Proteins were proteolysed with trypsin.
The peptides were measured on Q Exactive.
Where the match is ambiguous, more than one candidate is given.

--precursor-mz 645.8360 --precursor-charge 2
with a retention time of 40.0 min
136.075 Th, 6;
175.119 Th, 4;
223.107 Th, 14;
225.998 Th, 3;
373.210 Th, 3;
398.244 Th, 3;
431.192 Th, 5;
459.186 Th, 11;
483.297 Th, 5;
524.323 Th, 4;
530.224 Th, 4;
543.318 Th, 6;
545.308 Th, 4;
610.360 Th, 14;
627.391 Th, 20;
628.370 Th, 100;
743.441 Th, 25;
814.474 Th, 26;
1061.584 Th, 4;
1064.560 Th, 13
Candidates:
1) EPSYAVVEQLR (very strong)
Molecular formula: C57H91N15O19 | Error: -3.2 ppm | Intensity explained: 34% | From protein: Tripeptidyl-peptidase sed3 (sed3, Q70GH4) | Position in protein: 25-35 | Neutral mass: 1289.657 Da
Fragment assignments:
136.075 Th, 6 <imm Y>;
175.119 Th, 4 <y1>;
223.107 Th, 14 <n/a>;
225.998 Th, 3 <n/a>;
373.210 Th, 3 <n/a>;
398.244 Th, 3 <n/a>;
431.192 Th, 5 <n/a>;
459.186 Th, 11 <b4-H2O>;
483.297 Th, 5 <n/a>;
524.323 Th, 4 <n/a>;
530.224 Th, 4 <b5-H2O>;
543.318 Th, 6 <n/a>;
545.308 Th, 4 <y4>;
610.360 Th, 14 <n/a>;
627.391 Th, 20 <n/a>;
628.370 Th, 100 <n/a>;
743.441 Th, 25 <y6>;
814.474 Th, 26 <y7>;
1061.584 Th, 4 <n/a>;
1064.560 Th, 13 <y9>